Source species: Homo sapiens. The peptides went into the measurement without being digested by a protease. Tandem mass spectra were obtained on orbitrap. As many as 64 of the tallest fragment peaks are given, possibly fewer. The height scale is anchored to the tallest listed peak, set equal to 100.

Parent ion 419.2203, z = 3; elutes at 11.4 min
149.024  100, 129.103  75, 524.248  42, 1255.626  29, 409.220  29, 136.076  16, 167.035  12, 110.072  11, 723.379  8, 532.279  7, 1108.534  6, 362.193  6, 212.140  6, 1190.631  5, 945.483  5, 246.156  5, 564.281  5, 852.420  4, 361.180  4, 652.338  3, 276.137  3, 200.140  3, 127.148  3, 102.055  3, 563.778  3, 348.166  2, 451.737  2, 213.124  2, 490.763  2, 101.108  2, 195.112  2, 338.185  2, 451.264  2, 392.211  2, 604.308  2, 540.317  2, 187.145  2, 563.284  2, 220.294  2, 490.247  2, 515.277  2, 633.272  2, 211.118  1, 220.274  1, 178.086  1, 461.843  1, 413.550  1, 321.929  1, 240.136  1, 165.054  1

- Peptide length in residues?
  It has 10 residues.

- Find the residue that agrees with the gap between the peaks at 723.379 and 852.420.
  The difference is 129.041, which corresponds to glutamate (E), residue mass 129.043.

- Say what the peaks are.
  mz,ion
338.185,y2
409.220,y3
524.248,y4
652.338,y5
723.379,y6
362.193,y6^2
852.420,y7
490.763,y8^2
564.281,y9^2
276.137,b2
604.308,b5
532.279,y9-64^2
212.140,b2-64
540.317,b5-64
101.108,a1
413.550,prec-17^3
102.055,imm. E
136.076,imm. Y

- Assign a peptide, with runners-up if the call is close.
  KM(+15.99)KEAKDARY
Certainty: very strong

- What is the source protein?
  Rho guanine nucleotide exchange factor 2 (ARHGEF2, Q92974), residues 27 to 36.

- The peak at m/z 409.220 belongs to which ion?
  The peak at m/z 409.220 belongs to y3, i.e. the last 3 residues (ARY), charge 1+.

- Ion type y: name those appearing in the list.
  y2, y3, y4, y5, y6, y7, y8 and y9.

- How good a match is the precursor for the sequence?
  The calculated value is m/z 419.2203, and the resulting error is 0.0 ppm.